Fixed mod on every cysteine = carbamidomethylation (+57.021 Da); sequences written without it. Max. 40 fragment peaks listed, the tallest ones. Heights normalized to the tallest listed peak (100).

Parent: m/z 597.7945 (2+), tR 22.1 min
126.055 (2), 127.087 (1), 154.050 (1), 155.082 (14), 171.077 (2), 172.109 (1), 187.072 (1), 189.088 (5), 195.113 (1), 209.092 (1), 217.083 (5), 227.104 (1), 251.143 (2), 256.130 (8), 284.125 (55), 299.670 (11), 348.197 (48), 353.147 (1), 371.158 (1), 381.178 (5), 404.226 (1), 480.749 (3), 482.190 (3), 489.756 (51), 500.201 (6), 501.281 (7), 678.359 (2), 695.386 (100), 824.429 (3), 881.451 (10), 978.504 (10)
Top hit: SEPGEPPPASAR (firm)
Modifications: none
Theoretical neutral mass: 1193.5677 Da
Error: +5.7 ppm
Intensity explained: 98%
From protein: RNA-binding protein FXR2 (FXR2, P51116)
Protein positions: 533-544
Peak labels:
126.055 2 n/a
127.087 1 internal PG-CO
154.050 1 n/a
155.082 14 internal PG
171.077 2 n/a
172.109 1 n/a
187.072 1 internal GE
189.088 5 a2
195.113 1 internal PP
209.092 1 internal EP-H2O
217.083 5 b2
227.104 1 internal EP
251.143 2 n/a
256.130 8 internal PAS
284.125 55 internal EPG
299.670 11 y6(2+)
348.197 48 y7(2+)
353.147 1 b4-H2O
371.158 1 b4
381.178 5 internal PGEP
404.226 1 y4
480.749 3 y10-H2O(2+)
482.190 3 b5-H2O
489.756 51 y10(2+)
500.201 6 b5
501.281 7 y5
678.359 2 y7-NH3
695.386 100 y7
824.429 3 y8
881.451 10 y9
978.504 10 y10

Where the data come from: Source species: Homo sapiens. Precursors were fragmented using HCD.